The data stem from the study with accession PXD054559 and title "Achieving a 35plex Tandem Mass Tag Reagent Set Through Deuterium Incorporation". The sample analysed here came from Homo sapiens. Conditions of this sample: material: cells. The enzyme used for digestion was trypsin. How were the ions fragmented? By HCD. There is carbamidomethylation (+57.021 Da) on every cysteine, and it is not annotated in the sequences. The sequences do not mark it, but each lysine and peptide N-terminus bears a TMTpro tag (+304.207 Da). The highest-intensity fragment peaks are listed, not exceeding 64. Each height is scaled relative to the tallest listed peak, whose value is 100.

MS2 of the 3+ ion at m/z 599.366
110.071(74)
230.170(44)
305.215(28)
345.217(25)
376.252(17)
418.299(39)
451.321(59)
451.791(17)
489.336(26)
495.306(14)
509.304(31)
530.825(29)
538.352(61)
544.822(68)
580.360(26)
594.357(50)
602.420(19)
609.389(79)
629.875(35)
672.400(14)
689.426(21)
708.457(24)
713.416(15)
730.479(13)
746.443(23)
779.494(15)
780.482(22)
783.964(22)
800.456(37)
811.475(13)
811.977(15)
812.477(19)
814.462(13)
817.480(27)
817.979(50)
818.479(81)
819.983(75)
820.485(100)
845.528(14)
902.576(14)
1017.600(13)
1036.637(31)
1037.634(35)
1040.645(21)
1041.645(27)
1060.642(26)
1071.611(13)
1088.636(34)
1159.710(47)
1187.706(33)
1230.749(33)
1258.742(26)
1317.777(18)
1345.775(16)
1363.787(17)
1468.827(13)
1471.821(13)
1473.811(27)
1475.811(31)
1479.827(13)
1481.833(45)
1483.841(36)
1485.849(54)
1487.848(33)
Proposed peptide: IRDQLSAVASK
How sure: 99%
Mods: only the fixed ones
Molecular formula: C66[13C]14H140N18[15N]4O23
Calculated mass: 1795.0813 Da
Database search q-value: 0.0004
Protein: COMM domain-containing protein 9 (COMMD9, Q9P000)
Protein positions: 188-198
Species: Homo sapiens
Order not fixed by the main ion series: R2-D3, L5-S6
Fragment ions:
110.071(74) (?)
230.170(44) (?)
305.215(28) (cleaved tag)
345.217(25) (b3++)
376.252(17) (?)
418.299(39) (b1)
451.321(59) (y1)
451.791(17) (?)
489.336(26) (?)
495.306(14) (?)
509.304(31) (b6++)
530.825(29) (?)
538.352(61) (y2)
544.822(68) (b7++)
580.360(26) (?)
594.357(50) (b8++)
602.420(19) (?)
609.389(79) (y3)
629.875(35) (b9++)
672.400(14) (b3-NH3)
689.426(21) (b3)
708.457(24) (y4)
713.416(15) (?)
730.479(13) (?)
746.443(23) (?)
779.494(15) (y5)
780.482(22) (?)
783.964(22) (?)
800.456(37) (b4-NH3)
811.475(13) (?)
811.977(15) (?)
812.477(19) (?)
814.462(13) (?)
817.480(27) (b4)
817.979(50) (?)
818.479(81) (?)
819.983(75) (?)
820.485(100) (?)
845.528(14) (?)
902.576(14) (?)
1017.600(13) (b6)
1036.637(31) (?)
1037.634(35) (?)
1040.645(21) (?)
1041.645(27) (?)
1060.642(26) (a7)
1071.611(13) (b7-NH3)
1088.636(34) (b7)
1159.710(47) (a8)
1187.706(33) (b8)
1230.749(33) (a9)
1258.742(26) (b9)
1317.777(18) (a10)
1345.775(16) (b10)
1363.787(17) (?)
1468.827(13) (?)
1471.821(13) (?)
1473.811(27) (?)
1475.811(31) (?)
1479.827(13) (?)
1481.833(45) (?)
1483.841(36) (?)
1485.849(54) (?)
1487.848(33) (?)